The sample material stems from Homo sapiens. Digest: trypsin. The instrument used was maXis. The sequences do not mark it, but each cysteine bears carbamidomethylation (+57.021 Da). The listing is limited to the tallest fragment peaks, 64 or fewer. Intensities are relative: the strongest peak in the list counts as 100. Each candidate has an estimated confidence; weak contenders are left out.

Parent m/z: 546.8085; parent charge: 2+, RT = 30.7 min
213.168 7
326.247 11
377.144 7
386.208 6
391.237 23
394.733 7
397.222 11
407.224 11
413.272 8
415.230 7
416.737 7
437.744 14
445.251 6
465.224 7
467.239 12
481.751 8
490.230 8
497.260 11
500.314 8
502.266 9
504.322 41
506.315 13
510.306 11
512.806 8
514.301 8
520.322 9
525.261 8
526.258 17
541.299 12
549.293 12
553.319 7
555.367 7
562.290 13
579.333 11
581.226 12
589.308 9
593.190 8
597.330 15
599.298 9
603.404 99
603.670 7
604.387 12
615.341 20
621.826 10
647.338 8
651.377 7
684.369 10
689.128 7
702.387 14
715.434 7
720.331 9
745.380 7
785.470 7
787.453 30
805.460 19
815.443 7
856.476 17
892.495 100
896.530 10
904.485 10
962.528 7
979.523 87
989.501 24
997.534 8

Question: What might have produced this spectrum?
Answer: LSSW(+15.99)VLLMK (probable, 90%)

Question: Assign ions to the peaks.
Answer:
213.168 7 unassigned
326.247 11 unassigned
377.144 7 internal SSW(+15.99)
386.208 6 unassigned
391.237 23 y3+
394.733 7 unassigned
397.222 11 unassigned
407.224 11 unassigned
413.272 8 unassigned
415.230 7 unassigned
416.737 7 unassigned
437.744 14 y7-H2O++
445.251 6 unassigned
465.224 7 unassigned
467.239 12 unassigned
481.751 8 y8-NH3++
490.230 8 b4+
497.260 11 unassigned
500.314 8 unassigned
502.266 9 internal SW(+15.99)VL
504.322 41 y4+
506.315 13 unassigned
510.306 11 unassigned
512.806 8 unassigned
514.301 8 unassigned
520.322 9 unassigned
525.261 8 unassigned
526.258 17 unassigned
541.299 12 unassigned
549.293 12 unassigned
553.319 7 unassigned
555.367 7 unassigned
562.290 13 unassigned
579.333 11 unassigned
581.226 12 unassigned
589.308 9 b5+
593.190 8 unassigned
597.330 15 unassigned
599.298 9 unassigned
603.404 99 unassigned
603.670 7 unassigned
604.387 12 unassigned
615.341 20 unassigned
621.826 10 unassigned
647.338 8 unassigned
651.377 7 unassigned
684.369 10 b6-H2O+
689.128 7 unassigned
702.387 14 b6+
715.434 7 unassigned
720.331 9 unassigned
745.380 7 unassigned
785.470 7 unassigned
787.453 30 unassigned
805.460 19 y6+
815.443 7 unassigned
856.476 17 unassigned
892.495 100 y7+
896.530 10 unassigned
904.485 10 unassigned
962.528 7 unassigned
979.523 87 y8+
989.501 24 unassigned
997.534 8 unassigned